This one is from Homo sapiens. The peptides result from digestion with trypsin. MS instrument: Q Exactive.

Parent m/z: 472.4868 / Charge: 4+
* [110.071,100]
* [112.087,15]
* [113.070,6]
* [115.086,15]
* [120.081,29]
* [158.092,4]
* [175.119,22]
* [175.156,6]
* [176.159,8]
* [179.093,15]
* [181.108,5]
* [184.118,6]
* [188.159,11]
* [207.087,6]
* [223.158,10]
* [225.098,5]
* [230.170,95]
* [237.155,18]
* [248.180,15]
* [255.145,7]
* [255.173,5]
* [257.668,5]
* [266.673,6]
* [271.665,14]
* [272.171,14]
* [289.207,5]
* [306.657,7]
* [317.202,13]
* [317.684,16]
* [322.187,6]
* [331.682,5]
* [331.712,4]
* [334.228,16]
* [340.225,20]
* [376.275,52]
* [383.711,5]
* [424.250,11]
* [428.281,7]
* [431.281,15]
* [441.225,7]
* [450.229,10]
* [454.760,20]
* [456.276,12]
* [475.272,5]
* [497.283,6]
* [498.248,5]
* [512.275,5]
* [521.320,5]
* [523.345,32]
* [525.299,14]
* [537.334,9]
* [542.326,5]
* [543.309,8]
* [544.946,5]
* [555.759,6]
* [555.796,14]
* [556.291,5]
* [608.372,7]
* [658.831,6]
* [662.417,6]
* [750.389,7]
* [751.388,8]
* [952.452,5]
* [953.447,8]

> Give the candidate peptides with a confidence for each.
- [TMT6plex]-SRS[Phospho]HSDNDRFK[TMT6plex] (fairly high, 90%)
- [TMT6plex]-SRSHS[Phospho]DNDRFK[TMT6plex] (very low, 10%)

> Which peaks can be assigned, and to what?
376.275 -> y1, 523.345 -> y2, 340.225 -> y3^2+, 454.760 -> y5^2+, 512.275 -> y6^2+, 555.796 -> y7^2+, 317.202 -> b1, 237.155 -> b2^2+, 662.417 -> y3-NH3, 331.712 -> y3-NH3^2+, 658.831 -> y9-H3PO4^2+, 456.276 -> b2-NH3, 542.326 -> b3-H3PO4, 271.665 -> b3-H3PO4^2+, 383.711 -> b5-H3PO4^2+, 441.225 -> b6-H3PO4^2+, 498.248 -> b7-H3PO4^2+, 555.759 -> b8-H3PO4^2+, 289.207 -> a1, 207.087 -> int. HS-H2O, 225.098 -> int. HS, 110.071 -> imm H, 112.087 -> imm R-NH3, 120.081 -> imm F, 230.170 -> intact tag

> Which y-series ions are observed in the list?
y1, y2, y3, y5, y6 and y7.